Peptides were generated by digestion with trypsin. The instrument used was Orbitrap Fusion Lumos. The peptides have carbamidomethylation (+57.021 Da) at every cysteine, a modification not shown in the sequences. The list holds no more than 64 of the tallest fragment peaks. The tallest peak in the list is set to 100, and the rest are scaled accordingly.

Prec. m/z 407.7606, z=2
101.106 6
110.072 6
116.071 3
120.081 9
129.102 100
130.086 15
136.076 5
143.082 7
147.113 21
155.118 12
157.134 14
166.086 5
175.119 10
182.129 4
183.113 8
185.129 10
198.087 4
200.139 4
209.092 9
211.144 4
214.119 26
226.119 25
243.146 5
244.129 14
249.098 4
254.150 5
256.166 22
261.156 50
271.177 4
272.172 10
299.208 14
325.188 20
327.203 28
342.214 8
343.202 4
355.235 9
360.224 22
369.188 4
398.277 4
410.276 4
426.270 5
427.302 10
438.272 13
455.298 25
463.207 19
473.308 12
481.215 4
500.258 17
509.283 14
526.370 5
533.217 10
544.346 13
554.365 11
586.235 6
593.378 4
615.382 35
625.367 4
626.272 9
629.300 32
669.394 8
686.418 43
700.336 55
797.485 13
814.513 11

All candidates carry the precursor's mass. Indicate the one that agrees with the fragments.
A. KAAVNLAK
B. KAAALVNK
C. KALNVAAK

B, which is KAAALVNK.

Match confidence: almost certain, 99%
Fragment ions: 101.106 -> a1 | 129.102 -> y1-H2O | 130.086 -> y1-NH3 | 147.113 -> y1 | 182.129 -> b2-H2O | 183.113 -> b2-NH3 | 200.139 -> b2 | 214.119 -> int. AAA | 243.146 -> y2-H2O | 244.129 -> y2-NH3 | 254.150 -> b3-NH3 | 256.166 -> int. AAL | 261.156 -> y2 | 271.177 -> b3 | 325.188 -> b4-NH3 | 327.203 -> int. LVN | 342.214 -> b4 | 343.202 -> y3-NH3 | 355.235 -> int. AALV | 360.224 -> y3 | 427.302 -> a5 | 438.272 -> b5-NH3 | 455.298 -> b5 | 473.308 -> y4 | 526.370 -> a6 | 544.346 -> y5 | 554.365 -> b6 | 615.382 -> y6 | 669.394 -> y7-NH3 | 686.418 -> y7 | 814.513 -> p